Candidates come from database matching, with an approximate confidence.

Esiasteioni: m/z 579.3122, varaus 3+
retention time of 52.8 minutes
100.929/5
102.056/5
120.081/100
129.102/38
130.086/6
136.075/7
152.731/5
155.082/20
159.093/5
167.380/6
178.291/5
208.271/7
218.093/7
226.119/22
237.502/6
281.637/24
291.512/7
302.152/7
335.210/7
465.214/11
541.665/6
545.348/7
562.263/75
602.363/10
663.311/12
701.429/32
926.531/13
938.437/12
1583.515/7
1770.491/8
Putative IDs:
* KGVLFGVPGAFTPGC(+71.04)SK (confidence 70%)
Marked peaks:
* 120.081 = imm(F)
* 129.102 = y1-H2O
* 130.086 = y1-NH3
* 155.082 = int. PG
* 226.119 = int. PGA
* 281.637 = y5++
* 465.214 = y4
* 545.348 = b5
* 562.263 = y5
* 602.363 = b6
* 663.311 = y6
* 701.429 = b7
* 926.531 = b10
* 938.437 = y9

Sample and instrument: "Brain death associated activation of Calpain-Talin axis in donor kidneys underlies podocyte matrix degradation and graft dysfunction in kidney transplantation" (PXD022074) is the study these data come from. The specimen is from Homo sapiens. The digesting enzyme was trypsin. These spectra were measured on Q Exactive HF.